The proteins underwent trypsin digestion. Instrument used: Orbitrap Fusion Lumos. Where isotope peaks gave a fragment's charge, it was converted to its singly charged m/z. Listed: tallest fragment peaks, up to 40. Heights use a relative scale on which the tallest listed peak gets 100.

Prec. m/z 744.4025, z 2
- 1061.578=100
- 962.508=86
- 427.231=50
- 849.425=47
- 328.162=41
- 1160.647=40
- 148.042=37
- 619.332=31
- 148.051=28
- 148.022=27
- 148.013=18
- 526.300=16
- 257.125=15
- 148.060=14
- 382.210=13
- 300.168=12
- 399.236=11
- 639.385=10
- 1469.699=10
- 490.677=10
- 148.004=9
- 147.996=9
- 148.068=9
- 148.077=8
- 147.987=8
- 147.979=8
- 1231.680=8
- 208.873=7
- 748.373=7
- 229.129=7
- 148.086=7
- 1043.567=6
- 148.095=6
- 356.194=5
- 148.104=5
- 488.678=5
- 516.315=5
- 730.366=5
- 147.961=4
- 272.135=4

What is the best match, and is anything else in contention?
- AGGAAVVITEPEHTK(+8), 99%

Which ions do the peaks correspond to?
619.33: y5; 748.37: y6; 849.43: y7; 962.51: y8; 1061.58: y9; 1160.65: y10; 1231.68: y11; 257.13: b4; 328.16: b5; 427.23: b6; 526.30: b7; 639.39: b8; 730.37: y6-H2O; 1043.57: y9-H2O; 229.13: a4; 300.17: a5; 399.24: a6

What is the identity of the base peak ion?
The peak at m/z 1061.578 is assigned to y9, which represents the last 9 residues (VITEPEHTK), charge 1+.